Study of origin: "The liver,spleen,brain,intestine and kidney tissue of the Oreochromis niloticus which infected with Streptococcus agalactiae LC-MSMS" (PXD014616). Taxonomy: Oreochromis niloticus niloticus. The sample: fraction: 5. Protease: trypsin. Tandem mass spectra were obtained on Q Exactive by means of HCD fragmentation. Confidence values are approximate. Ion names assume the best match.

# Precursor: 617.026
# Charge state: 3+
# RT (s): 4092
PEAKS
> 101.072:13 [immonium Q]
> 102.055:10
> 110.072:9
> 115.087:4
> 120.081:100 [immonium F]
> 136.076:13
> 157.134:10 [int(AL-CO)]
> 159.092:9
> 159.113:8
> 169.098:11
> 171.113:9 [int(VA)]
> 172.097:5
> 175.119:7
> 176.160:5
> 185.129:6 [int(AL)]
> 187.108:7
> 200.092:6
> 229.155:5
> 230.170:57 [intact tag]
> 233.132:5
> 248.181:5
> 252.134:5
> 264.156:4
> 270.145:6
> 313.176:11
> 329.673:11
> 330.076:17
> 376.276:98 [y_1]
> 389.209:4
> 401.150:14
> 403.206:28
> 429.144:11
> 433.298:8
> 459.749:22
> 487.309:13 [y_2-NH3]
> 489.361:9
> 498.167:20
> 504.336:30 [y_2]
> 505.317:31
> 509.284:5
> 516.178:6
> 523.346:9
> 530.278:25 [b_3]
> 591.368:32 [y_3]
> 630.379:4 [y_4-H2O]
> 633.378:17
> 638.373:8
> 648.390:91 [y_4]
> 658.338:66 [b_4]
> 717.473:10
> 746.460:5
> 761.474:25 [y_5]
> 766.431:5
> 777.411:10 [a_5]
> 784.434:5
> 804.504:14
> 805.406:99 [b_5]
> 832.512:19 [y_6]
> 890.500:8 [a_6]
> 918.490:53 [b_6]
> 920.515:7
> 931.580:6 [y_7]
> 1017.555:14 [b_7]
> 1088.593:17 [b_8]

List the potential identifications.
* (+229.16)-QGDQFLVALGSQK(+229.16) 0.99

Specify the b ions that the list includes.
b3, b4, b5, b6, b7 and b8.

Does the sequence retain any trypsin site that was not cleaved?
Zero missed sites.